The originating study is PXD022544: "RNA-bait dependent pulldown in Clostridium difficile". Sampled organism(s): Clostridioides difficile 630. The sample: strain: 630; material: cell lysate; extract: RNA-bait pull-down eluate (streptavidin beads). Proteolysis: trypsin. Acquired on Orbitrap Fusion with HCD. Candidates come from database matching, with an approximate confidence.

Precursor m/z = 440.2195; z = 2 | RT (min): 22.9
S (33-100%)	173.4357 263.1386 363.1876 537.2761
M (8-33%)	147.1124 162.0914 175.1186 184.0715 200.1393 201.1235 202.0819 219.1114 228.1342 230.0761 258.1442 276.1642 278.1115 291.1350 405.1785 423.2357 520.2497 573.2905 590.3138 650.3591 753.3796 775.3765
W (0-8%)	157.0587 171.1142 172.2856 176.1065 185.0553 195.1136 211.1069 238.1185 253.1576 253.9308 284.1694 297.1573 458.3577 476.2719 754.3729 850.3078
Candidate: NDINFTR
Confidence: confident, 98%
Modified residues: none; Chemical formula: C37H58N12O13; Theoretical neutral mass: 878.4246 Da; Precursor error: -0.2 ppm; Explained intensity: 27%; Cleavages seen: 5 of 6; From protein: UvrABC system protein B (uvrB, Q180R0); Observed mass: 878.424 Da; Residues the ladder does not order: N1-D2
Peak annotations: y1 (175.12) | a2 (202.08) | b2 (230.08) | y2 (276.16) | y3 (423.24) | y4-NH3 (520.25) | y4 (537.28) | y5 (650.36)